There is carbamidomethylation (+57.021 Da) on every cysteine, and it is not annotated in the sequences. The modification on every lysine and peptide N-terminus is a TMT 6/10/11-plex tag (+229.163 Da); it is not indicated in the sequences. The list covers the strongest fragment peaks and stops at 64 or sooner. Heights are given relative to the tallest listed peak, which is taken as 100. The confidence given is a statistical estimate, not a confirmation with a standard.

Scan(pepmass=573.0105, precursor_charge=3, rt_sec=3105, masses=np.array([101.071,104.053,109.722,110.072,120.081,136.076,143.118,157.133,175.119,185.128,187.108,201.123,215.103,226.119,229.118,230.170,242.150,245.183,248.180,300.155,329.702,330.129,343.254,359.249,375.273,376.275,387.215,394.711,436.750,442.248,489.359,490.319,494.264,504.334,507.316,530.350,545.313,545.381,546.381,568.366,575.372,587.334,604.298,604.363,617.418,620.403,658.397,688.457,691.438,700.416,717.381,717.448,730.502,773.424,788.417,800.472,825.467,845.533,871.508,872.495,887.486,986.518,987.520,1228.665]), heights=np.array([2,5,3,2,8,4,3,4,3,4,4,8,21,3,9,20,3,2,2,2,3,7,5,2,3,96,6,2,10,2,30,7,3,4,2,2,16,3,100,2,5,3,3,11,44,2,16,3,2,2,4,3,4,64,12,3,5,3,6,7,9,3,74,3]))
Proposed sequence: LSDLDVDLAGIK, probability 0.99
PTMs: only the fixed ones | Elemental formula: C71[13C]8H135N15[15N]2O24 | Calculated mass: 1716.0075 Da | Error: +1.3 ppm | Intensity explained: 77% | Cleavages seen: 10 of 11 | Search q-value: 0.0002 | Species: Oceanidesulfovibrio marinus
Fragment matches: {"546.381": "y(3)", "376.275": "y(1)", "987.520": "b(7)", "773.424": "b(5)", "617.418": "y(4)", "489.359": "y(2)", "215.103": "DV internal", "230.170": "tag ion", "545.313": "b(3)", "658.397": "b(4)", "229.118": "DL internal", "201.123": "DL-CO internal", "872.495": "b(6)", "330.129": "DVD internal", "343.254": "b(1)", "185.128": "LA internal", "730.502": "y(5)", "187.108": "DV-CO internal", "157.133": "LA-CO internal", "1228.665": "b(10)", "845.533": "y(6)", "242.150": "LAG internal", "359.249": "y(1)-NH3", "245.183": "y(2)^2", "300.155": "DLA internal"}

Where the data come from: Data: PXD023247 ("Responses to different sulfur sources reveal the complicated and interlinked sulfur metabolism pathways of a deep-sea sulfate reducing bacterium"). Derived from Oceanidesulfovibrio marinus. The sample: run type: fraction series; strain: CS1; material: cells. The protein sample was treated with trypsin for digestion. Run on Q Exactive Plus, fragmented with HCD.